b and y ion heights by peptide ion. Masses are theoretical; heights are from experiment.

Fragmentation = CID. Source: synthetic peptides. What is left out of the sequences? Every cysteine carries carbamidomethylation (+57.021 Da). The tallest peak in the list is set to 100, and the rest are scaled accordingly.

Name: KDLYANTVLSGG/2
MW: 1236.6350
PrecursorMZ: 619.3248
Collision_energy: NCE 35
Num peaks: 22
220.093 27 y3+
244.129 3 b2+
333.177 32 y4+
357.213 8 b3+
403.706 1 b7++
432.245 12 y5+
453.240 6 b8++
509.782 16 b9++
520.277 27 b4+
533.293 18 y6+
553.298 85 b10++
581.809 30 b11++
591.314 35 b5+
647.336 16 y7+
705.357 14 b6+
718.373 24 y8+
806.404 20 b7+
881.436 11 y9+
905.473 75 b8+
994.520 2 y10+
1018.557 100 b9+
1105.589 15 b10+

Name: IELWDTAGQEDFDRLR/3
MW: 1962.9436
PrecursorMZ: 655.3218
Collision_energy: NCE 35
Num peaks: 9
243.134 9 b2+
356.218 4 b3+
542.297 2 b4+
568.278 5 y9++
603.797 3 y10++
711.834 24 y12++
804.874 44 y13++
861.416 100 y14++
925.937 11 y15++

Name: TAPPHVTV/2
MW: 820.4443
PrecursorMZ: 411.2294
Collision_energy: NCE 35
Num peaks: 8
173.092 25 b2+
219.134 1 y2+
325.187 100 y6++
352.690 4 b7++
360.706 2 y7++
552.314 2 y5+
649.367 75 y6+
704.373 2 b7+

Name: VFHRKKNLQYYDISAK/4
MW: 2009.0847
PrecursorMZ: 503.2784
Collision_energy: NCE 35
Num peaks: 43
147.113 3 y1+
209.637 3 y4++
218.150 4 y2+
247.144 10 b2+
267.150 1 y5++
270.656 3 b4++
304.184 1 b7+++
305.182 23 y3+
341.879 4 b8+++
348.682 10 y6++
384.203 23 b3+
398.751 3 b6++
418.266 53 y4+
430.213 47 y7++
438.919 68 b10+++
448.238 8 y11+++
455.772 4 b7++
490.937 13 y12+++
493.274 97 b11+++
494.243 37 y8++
512.314 9 b8++
531.616 77 b12+++
533.293 100 y5+
540.304 4 b4+
542.970 5 y13+++
550.785 3 y9++
569.311 15 b13+++
576.343 49 b9++
588.657 65 y14+++
598.321 12 b14+++
607.806 18 y10++
622.000 13 b15+++
637.679 54 y15+++
657.875 59 b10++
668.399 4 b5+
671.854 4 y11++
696.356 50 y6+
735.901 1 y12++
739.407 15 b11++
796.920 32 b12++
853.462 4 b13++
859.420 28 y7+
896.978 3 b14++

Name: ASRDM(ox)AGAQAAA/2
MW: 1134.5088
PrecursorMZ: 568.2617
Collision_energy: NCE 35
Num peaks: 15
232.129 2 y3+
360.188 3 y4+
431.225 1 y5+
452.701 6 b9++
488.246 41 y6+
489.227 14 y10++
523.738 100 b11++
559.283 11 y7+
577.240 2 b5+
648.277 3 b6+
705.298 2 b7+
706.319 1 y8+
776.336 6 b8+
904.394 9 b9+
975.431 4 b10+

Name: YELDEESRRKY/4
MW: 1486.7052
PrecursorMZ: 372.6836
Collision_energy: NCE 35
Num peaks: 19
182.081 9 y1+
237.142 13 y5+++
280.156 8 y6+++
293.113 23 b2+
311.693 3 y4++
323.170 14 y7+++
355.209 20 y5++
361.512 10 y8+++
393.519 12 b9+++
399.207 87 y9+++
406.197 3 b3+
419.730 20 y6++
436.218 100 b10+++
442.221 12 y10+++
466.277 2 y3+
484.251 15 y7++
521.224 8 b4+
541.765 21 y8++
598.307 1 y9++

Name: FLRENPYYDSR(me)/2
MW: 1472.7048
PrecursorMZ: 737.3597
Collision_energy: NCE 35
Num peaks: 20
276.167 45 y2+
391.194 1 y3+
417.261 2 b3+
529.233 1 y8++
542.267 1 b8++
546.303 2 b4+
554.257 1 y4+
599.780 1 b9++
607.283 2 y9++
643.296 2 b10++
660.346 5 b5+
663.826 1 y10++
717.320 1 y5+
814.373 7 y6+
920.462 2 b7+
928.416 4 y7+
1057.458 4 y8+
1083.526 3 b8+
1198.553 100 b9+
1285.585 3 b10+

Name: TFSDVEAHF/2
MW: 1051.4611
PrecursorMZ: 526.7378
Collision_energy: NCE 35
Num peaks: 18
166.086 6 y1+
249.123 30 b2+
301.650 2 y5++
303.145 2 y2+
336.155 3 b3+
374.182 5 y3+
402.680 1 y7++
444.198 15 b8++
451.182 5 b4+
476.214 4 y8++
503.225 16 y4+
550.251 4 b5+
602.293 8 y5+
679.293 3 b6+
717.320 8 y6+
750.330 1 b7+
804.352 100 y7+
887.389 7 b8+

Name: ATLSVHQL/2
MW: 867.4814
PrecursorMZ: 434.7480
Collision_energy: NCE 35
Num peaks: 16
132.102 2 y1+
173.092 33 b2+
260.160 3 y2+
286.176 4 b3+
348.706 53 y6++
369.201 9 b7++
373.208 18 b4+
397.219 23 y3+
399.229 13 y7++
472.277 5 b5+
496.288 33 y4+
583.320 83 y5+
609.336 4 b6+
696.404 100 y6+
737.394 7 b7+
797.452 2 y7+